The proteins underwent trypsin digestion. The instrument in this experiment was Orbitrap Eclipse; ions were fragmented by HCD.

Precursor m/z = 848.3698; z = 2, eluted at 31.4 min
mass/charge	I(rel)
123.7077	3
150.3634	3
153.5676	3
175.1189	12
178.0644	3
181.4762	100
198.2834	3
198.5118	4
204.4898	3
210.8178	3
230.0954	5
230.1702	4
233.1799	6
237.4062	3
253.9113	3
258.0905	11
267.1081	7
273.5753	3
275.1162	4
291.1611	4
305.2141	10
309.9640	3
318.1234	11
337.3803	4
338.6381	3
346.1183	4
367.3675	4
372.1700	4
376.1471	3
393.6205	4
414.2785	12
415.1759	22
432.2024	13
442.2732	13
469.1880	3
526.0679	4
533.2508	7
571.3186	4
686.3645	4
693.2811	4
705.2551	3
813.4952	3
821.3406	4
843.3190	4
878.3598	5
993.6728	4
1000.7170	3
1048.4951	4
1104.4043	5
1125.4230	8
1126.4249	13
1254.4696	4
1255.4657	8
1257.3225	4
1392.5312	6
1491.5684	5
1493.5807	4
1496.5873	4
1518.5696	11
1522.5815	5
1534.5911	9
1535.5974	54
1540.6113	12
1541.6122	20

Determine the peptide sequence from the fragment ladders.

The precursor has m/z 848.3698 and charge 2+, which gives a neutral mass of 1694.725 Da.

The y ladder begins at 19.018 (water plus a proton) and is read from the C-terminus:
y1 175.1189: +156.1011 = R
y3 432.2024: +257.0835 = tentatively C(+57.02) + P, or E + Q, order unknown
y4 533.2508: +101.0484 = T
y5 693.2811: +160.0303 = C(+57.02)
y6 821.3406: +128.0595 = Q
y7 878.3598: +57.0192 = G
y9 1125.4230: +247.0632 = tentatively C(+57.02) + S, order unknown
y10 1254.4696: +129.0466 = E
End of the y ladder to MH+: 441.26 = H with the terminal +304.21

Start at 1.007 (a proton) and follow the b series from the N-terminus:
b1 442.2732: +441.2659 = H with the terminal +304.21
b2 571.3186: +129.0454 = E

Together the steps give (tmtpro)-HE(247.0632 Da)GQC(cam)T(257.0835 Da)R, with each open stretch written as its mass.

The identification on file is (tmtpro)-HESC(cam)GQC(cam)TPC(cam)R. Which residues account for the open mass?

- SC(cam): calculated 247.063, observed 247.0632
- PC(cam): calculated 257.083, observed 257.0835
The whole peptide comes to 1694.725 Da, against 1694.725 measured.

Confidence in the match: 99%
Annotation:
* 175.1189 = y(1)
* 305.2141 = intact tag
* 318.1234 = y(2)-NH3
* 346.1183 = internal-C(cam)GQ
* 414.2785 = a(1)
* 415.1759 = y(3)-NH3
* 432.2024 = y(3)
* 442.2732 = b(1)
* 533.2508 = y(4)
* 571.3186 = b(2)
* 693.2811 = y(5)
* 821.3406 = y(6)
* 878.3598 = y(7)
* 1125.4230 = y(9)
* 1254.4696 = y(10)